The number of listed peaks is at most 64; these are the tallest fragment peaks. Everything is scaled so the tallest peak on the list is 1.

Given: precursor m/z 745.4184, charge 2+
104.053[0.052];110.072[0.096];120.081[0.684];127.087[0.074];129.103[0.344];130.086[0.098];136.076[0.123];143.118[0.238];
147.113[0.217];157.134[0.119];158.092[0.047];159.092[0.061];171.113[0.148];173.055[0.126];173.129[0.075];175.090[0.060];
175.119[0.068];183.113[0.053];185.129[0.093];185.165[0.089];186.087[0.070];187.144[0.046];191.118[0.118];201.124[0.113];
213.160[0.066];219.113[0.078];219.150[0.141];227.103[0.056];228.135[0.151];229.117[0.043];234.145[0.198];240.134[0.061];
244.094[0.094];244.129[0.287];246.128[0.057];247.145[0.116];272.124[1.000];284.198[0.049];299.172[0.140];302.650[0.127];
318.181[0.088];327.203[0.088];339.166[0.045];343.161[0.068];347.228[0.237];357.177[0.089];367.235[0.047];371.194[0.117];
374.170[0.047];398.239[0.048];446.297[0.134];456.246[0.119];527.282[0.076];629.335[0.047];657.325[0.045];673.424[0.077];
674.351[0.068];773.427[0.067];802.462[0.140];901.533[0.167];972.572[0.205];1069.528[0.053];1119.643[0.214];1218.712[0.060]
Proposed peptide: DGVVFAVENIVLSK
Match probability: 0.99
Modifications: none
Elemental formula: C68H112N16O21
Calculated monoisotopic mass: 1488.8188 Da
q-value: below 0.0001
Protein's organism: Echinococcus multilocularis
Residues whose order the peaks leave open: D1-G2, N9-I10
Matched peaks:
mz,ion
147.113,y1+
234.145,y2+
347.228,y3+
446.297,y4+
673.424,y6+
802.462,y7+
901.533,y8+
972.572,y9+
1119.643,y10+
1218.712,y11+
173.055,b2+
272.124,b3+
371.194,b4+
129.103,y1-H2O+
130.086,y1-NH3+
244.129,a3+
143.118,int(AV-CO)
171.113,int(AV)
173.129,int(LS-CO)
183.113,int(LS-H2O)
185.165,int(IV-CO)
191.118,int(FA-CO)
201.124,int(LS)
213.160,int(IV)
219.113,int(FA)
219.150,int(VF-CO)
228.135,int(NI)
229.117,int(VE)
244.094,int(EN)
247.145,int(VF)
318.181,int(VFA)
327.203,int(NIV)
339.166,int(ENI-H2O)
343.161,int(VEN)
357.177,int(ENI)
456.246,int(VENI)
120.081,imm. F

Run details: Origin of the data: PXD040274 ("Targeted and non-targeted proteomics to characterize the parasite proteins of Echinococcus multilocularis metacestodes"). The sample derives from Echinococcus multilocularis. Recorded for this sample: material: metacestode vesicle tissue; method: nanoLC C18, Q Exactive, data-dependent label-free. Peptides were generated by digestion with trypsin. For these spectra the fragmentation method was HCD.